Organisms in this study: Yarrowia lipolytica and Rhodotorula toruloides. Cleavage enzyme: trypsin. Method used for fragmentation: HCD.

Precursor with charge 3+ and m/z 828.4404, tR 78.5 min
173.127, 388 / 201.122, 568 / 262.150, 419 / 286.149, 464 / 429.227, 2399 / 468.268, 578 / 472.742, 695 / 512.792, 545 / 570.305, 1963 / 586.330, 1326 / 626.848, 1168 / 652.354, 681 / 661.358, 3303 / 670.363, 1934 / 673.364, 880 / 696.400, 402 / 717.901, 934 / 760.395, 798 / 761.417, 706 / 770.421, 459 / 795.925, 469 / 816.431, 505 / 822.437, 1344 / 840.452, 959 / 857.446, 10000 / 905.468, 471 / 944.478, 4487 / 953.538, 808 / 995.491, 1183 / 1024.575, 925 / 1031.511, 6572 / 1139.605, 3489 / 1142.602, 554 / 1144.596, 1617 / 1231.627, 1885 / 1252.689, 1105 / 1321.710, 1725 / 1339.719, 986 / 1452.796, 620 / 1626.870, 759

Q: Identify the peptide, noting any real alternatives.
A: ERPISLGSLADLSLSSPSSPNLSR
Confidence: high, 99%

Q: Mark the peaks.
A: 173.13 [IS-28 internal]; 201.12 [IS internal]; 262.15 [y2]; 286.15 [b2]; 429.23 [y8(2+)]; 468.27 [b9-18(2+)]; 472.74 [y9(2+)]; 512.79 [b10(2+)]; 570.31 [b11(2+)]; 586.33 [y5]; 626.85 [b12(2+)]; 661.36 [b13-18(2+)]; 670.36 [b13(2+)]; 673.36 [y6]; 696.40 [b6]; 717.90 [b14-18(2+)]; 760.40 [y7]; 761.42 [b15-18(2+)]; 770.42 [b15(2+)]; 822.44 [y16(2+)]; 840.45 [b8]; 857.45 [y8]; 944.48 [y9]; 953.54 [b9]; 1024.58 [b10]; 1031.51 [y10]; 1139.61 [b11]; 1144.60 [y11]; 1231.63 [y12]; 1252.69 [b12]; 1321.71 [b13-18]; 1339.72 [b13]; 1452.80 [b14]; 1626.87 [b16]

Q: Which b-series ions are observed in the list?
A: b2, b6, b8, b9, b10, b11, b12, b13, b14, b15 and b16.

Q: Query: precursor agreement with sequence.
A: Using the theoretical m/z of 828.4415, one obtains an error of -1.4 ppm.

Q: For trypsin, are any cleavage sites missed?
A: None.

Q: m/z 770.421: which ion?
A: The peak at m/z 770.421 is the ion b15(2+), which here means the first 15 residues (ERPISLGSLADLSLS), charge 2+.